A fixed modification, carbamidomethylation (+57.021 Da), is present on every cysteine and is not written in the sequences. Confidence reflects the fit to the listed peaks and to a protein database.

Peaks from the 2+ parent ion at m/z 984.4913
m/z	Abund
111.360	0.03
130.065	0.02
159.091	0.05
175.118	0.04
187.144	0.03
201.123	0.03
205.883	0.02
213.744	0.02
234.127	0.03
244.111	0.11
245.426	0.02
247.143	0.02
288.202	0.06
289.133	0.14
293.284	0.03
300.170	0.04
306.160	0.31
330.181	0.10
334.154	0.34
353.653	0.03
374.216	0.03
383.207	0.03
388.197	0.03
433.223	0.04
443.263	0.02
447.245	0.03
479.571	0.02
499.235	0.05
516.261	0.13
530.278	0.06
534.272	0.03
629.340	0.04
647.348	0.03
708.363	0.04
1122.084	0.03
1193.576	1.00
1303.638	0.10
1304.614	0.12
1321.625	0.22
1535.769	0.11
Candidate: WFVTIQPATSEQYELR
ID confidence: 99%
Next best: none close
Modified residues: none | Explained intensity: 75% | Bond coverage: 8 of 15 | Protein match: Fibronectin type III domain-containing protein 11 (FNDC11, Q9BVV2) | Location: 228-243 | Species: Homo sapiens | Observed mass: 1966.968 Da | Order taken from the database: W1-F2, P7-E11, Q12-E14
Peak assignments: 159.091 -> Imm-W, 175.118 -> y1, 201.123 -> int VT, 247.143 -> int FV, 288.202 -> y2, 306.160 -> a2, 334.154 -> b2, 433.223 -> b3, 516.261 -> b4-H2O, 534.272 -> b4, 629.340 -> b5-H2O, 647.348 -> b5, 708.363 -> y5, 1193.576 -> y10, 1303.638 -> y11-H2O, 1304.614 -> y11-NH3, 1321.625 -> y11, 1535.769 -> y13

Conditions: Organism: Homo sapiens. Digestion enzyme: trypsin. Fragmented using HCD.